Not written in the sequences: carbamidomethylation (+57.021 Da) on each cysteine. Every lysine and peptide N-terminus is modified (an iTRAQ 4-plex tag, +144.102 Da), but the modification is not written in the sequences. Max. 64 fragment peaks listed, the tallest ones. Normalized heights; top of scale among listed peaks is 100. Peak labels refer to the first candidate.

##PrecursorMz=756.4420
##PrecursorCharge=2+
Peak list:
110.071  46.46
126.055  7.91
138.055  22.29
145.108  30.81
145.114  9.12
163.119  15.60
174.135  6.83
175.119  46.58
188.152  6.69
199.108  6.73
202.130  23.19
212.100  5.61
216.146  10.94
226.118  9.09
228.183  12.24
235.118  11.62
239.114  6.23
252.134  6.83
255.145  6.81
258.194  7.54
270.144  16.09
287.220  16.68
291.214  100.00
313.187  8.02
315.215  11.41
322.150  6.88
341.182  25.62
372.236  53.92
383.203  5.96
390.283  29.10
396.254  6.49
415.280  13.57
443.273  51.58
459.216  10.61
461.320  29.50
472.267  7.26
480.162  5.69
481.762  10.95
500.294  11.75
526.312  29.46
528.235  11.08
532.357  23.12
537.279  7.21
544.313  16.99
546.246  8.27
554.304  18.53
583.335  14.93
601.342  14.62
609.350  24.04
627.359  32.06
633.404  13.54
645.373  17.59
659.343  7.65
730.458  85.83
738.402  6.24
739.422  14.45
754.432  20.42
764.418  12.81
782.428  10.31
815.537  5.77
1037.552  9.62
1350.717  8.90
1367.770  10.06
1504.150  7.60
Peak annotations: 110.071 immonium H, 145.108 tag ion, 174.135 a1, 199.108 PT internal, 202.130 b1, 235.118 HP internal, 239.114 TH internal, 252.134 PTA-H2O internal, 270.144 PTA internal, 287.220 a2, 291.214 y1, 315.215 b2, 341.182 PTAA internal, 372.236 b3, 390.283 y2, 415.280 a4, 443.273 b4, 461.320 y3, 481.762 b9-H2O²⁺, 526.312 b5-H2O, 532.357 y4, 627.359 b6-H2O, 633.404 y5, 645.373 b6, 730.458 y6, 754.432 a7, 764.418 b7-H2O, 782.428 b7
Call: GLGATTHPTAAVK
Confidence: 99%
Modified residues: only the fixed ones | Chemical formula: C61[13C]6H114N18[15N]2O19 | Precursor error: -1.1 ppm | Cleavages seen: 11 of 12 | Source protein: Hexokinase-2 (Hk2, O08528) | Observed mass: 1510.869 Da | Residues the ladder does not order: none

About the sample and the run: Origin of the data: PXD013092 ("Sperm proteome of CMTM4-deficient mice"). Material from Mus musculus was analysed. Recorded for this sample: material: sperm; itraq mix: Cmtm4 knockout and wild type. The digestion used trypsin. For these measurements the instrument was Q Exactive.